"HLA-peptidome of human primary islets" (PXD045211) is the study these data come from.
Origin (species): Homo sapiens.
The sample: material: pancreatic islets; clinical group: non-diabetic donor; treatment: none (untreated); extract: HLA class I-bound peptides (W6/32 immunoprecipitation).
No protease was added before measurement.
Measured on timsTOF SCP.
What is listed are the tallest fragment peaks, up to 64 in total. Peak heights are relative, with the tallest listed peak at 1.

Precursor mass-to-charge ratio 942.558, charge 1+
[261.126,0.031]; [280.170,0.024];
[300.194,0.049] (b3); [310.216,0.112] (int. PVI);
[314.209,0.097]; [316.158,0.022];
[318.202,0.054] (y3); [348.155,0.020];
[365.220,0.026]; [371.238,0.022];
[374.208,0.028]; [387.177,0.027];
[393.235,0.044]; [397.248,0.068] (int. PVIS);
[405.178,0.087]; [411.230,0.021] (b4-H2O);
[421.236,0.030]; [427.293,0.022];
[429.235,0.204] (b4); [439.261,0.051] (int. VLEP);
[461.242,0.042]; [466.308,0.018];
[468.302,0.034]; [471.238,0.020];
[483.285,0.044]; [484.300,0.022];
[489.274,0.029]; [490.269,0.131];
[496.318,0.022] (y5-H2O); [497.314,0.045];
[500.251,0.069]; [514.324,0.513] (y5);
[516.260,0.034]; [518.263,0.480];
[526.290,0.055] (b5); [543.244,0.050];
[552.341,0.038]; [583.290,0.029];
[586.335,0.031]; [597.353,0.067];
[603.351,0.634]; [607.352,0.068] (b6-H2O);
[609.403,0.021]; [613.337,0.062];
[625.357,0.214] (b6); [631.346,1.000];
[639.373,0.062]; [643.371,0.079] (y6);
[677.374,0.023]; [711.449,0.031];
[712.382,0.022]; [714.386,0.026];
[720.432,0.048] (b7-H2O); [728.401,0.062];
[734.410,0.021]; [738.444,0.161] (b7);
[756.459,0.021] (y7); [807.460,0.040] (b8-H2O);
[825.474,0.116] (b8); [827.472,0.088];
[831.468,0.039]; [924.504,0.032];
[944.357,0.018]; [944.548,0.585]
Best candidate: SVLEPVISV
Reliability: 99%
Chemical formula: C43H75N9O14
Backbone bonds with an ion: 7 of 8
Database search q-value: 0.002
Order not fixed by the main ion series: S1-V2